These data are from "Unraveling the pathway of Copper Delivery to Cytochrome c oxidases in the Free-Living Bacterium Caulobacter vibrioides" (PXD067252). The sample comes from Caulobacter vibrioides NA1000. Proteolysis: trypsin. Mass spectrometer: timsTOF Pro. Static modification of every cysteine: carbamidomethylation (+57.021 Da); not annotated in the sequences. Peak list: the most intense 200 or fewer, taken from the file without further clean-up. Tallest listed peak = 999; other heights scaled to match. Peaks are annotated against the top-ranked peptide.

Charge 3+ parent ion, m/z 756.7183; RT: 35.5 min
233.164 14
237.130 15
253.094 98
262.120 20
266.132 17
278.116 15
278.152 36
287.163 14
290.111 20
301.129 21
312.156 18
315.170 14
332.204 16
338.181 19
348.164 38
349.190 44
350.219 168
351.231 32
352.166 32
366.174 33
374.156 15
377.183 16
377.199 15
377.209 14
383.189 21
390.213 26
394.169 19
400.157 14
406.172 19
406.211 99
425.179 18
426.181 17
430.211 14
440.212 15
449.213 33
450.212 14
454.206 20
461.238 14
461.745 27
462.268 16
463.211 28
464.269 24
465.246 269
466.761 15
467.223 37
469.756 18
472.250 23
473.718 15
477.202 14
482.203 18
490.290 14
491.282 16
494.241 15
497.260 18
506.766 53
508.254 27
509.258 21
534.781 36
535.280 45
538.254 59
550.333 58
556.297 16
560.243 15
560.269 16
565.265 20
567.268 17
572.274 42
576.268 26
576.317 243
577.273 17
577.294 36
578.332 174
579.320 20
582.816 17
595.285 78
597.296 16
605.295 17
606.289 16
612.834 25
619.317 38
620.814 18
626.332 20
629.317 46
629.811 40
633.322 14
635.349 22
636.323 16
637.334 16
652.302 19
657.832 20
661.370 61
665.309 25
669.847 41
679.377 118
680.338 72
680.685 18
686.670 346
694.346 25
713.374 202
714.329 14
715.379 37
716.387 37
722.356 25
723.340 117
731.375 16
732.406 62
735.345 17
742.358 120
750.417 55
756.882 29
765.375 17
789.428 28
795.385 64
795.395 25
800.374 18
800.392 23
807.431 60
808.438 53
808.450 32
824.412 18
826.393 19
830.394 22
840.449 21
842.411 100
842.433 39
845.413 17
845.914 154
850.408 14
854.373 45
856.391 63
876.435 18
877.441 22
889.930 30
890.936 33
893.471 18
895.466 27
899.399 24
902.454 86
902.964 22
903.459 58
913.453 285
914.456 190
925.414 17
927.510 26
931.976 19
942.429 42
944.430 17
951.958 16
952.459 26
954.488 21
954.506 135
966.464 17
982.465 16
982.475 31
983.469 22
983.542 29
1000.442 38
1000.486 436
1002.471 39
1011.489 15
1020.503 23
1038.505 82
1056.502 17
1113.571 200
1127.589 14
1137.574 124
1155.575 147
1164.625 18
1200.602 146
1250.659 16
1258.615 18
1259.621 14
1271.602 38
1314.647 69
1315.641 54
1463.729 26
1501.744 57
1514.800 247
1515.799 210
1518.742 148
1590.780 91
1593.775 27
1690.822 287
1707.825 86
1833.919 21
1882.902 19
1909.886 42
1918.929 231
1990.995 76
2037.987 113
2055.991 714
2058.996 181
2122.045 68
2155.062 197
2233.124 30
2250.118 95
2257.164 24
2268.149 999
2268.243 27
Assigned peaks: 2268.149 [precursor], 2055.991 [y21], 1000.486 [y10], 1690.822 [y18], 913.453 [y9], 465.246 [b4], 576.317 [y6], 1918.929 [y20], 713.374 [y7], 1113.571 [y11], 2155.062 [y22], 914.456 [y9 13C], 578.332 [b5], 350.219 [b3], 845.914 [y18++], 1518.742 [y16], 1155.575 [b12], 1200.602 [y12], 954.506 [b9], 1137.574 [b12-H2O], 679.377 [b6], 2037.987 [y21-H2O], 842.411 [y8], 406.211 [y4], 253.094 [internal HD], 902.454 [y19++], 1990.995 [b21], 1314.647 [y14], 2122.045 [b22], 732.406 [b7-H2O], 661.370 [b6-H2O], 807.431 [b8], 550.333 [a5], 750.417 [b7], 1315.641 [y14 13C], 808.438 [b8 13C], 629.317 [y13++], 535.280 [b11++ 13C], 349.190 [y3], 467.223 [internal HDIT], 534.781 [b11++], 278.152 [y2], 366.174 [internal HDI], 982.475 [y10-H2O], 789.428 [b8-H2O], 795.395 [y17++], 722.356 [y15-H2O++], 262.120 [internal GFG], 657.832 [y14++], 931.976 [b19++], 824.412 [y8-H2O], 497.260 [b10-H2O++], 425.179 [internal SAEH], 332.204 [b3-H2O], 377.183 [internal TAGF], 1250.659 [b13-H2O], 1127.589 [a12]
Proposed peptides:
  IVHDITAGFGGSISAEHGLGAMK [99%]
Modified residues: none
Chemical formula: C99H158N28O31S
Precursor error: -1.7 ppm
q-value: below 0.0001
Precursor neutral mass: 2267.133 Da